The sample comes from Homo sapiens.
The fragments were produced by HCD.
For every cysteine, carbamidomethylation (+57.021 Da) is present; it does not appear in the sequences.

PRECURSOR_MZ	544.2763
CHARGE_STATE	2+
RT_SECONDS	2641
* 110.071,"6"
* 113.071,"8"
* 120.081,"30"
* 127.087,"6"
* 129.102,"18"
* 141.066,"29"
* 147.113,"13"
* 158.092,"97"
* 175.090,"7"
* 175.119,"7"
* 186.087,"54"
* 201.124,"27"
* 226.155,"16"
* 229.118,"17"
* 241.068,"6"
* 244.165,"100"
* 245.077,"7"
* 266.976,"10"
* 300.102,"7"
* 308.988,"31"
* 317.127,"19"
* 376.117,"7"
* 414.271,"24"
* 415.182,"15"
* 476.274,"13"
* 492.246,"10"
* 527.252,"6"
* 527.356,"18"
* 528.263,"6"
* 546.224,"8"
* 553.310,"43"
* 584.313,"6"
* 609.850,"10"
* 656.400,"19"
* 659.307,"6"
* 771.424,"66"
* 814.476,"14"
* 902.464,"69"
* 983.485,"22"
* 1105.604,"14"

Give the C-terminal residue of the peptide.
Lysine [K].

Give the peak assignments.
147.113 [y1+], 244.165 [y2+], 414.271 [y4+], 527.356 [y5+], 656.400 [y6+], 771.424 [y7+], 902.464 [y8+], 186.087 [b2+], 317.127 [b3+], 129.102 [y1-H2O+], 226.155 [y2-H2O+], 300.102 [b3-NH3+], 158.092 [a2+], 245.077 [internal DE], 376.117 [internal MDE], 415.182 [internal DEIG]

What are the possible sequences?
#1 NAMDEIGLPK, confident

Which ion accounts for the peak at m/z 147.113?
mz=147.113; ion=y1+; description=the last residue (K), charge 1+

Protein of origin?
Ras GTPase-activating-like protein IQGAP1 (IQGAP1, P46940), residues 121 to 130.

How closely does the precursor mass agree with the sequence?
The deviation from the calculated m/z of 544.2762 is +0.1 ppm.